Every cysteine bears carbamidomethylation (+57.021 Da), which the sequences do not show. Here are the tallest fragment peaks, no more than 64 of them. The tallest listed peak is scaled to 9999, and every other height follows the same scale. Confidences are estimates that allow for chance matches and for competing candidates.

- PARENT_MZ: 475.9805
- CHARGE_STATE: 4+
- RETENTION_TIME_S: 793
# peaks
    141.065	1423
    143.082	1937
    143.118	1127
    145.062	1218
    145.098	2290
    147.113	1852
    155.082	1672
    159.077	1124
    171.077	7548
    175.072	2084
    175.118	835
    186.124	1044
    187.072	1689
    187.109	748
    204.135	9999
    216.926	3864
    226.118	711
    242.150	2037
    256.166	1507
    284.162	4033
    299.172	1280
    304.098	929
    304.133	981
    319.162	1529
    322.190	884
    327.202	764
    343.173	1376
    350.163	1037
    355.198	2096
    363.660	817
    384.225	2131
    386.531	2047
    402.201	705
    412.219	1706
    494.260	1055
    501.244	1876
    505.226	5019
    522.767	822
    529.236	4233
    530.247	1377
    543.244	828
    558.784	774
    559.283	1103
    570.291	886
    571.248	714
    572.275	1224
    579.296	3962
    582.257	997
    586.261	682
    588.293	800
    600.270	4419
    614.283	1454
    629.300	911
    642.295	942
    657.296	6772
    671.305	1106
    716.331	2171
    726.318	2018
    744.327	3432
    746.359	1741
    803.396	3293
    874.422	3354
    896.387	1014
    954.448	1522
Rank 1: GERGEAGSP[Oxidation]GIAGP[Oxidation]KGEDGK [75%]
Identified fragments: 143.082: P[Oxidation]G-CO internal, 145.062: GS internal, 147.113: y1+, 159.077: a2+, 171.077: P[Oxidation]G internal, 186.124: y2-H2O+, 187.072: b2+, 187.109: y2-NH3+, 204.135: y2+, 242.150: P[Oxidation]K internal, 284.162: P[Oxidation]GI internal, 299.172: GP[Oxidation]K internal, 319.162: y3+, 343.173: b3+, 355.198: P[Oxidation]GIA internal, 363.660: b8-H2O++, 386.531: y12+++, 402.201: y8++, 412.219: P[Oxidation]GIAG internal, 494.260: y10++, 501.244: y16+++, 505.226: y5+, 522.767: y11++, 529.236: b5+, 543.244: P[Oxidation]KGED internal, 570.291: y12-H2O++, 572.275: a6+, 579.296: y12++, 582.257: b6-H2O+, 600.270: b6+, 629.300: a7+, 657.296: b7+, 716.331: a8+, 726.318: b8-H2O+, 744.327: b8+, 803.396: y8+, 874.422: y9+, 896.387: b10-H2O+

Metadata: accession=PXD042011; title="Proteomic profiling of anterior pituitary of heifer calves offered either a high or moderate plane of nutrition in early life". The biological source of the sample is Bos taurus. Frozen pituitary tissue was bead-homogenised and the protein extracted, then digested with the PreOmics iST kit. Label-free LC-MS/MS used an M-Class UPLC coupled to a Q Exactive HF-X in random order. Proteins were quantified with MaxQuant. Sample details: material: anterior pituitary; time: 21 weeks of age. Protein cleavage by trypsin. MS/MS fragmentation: HCD.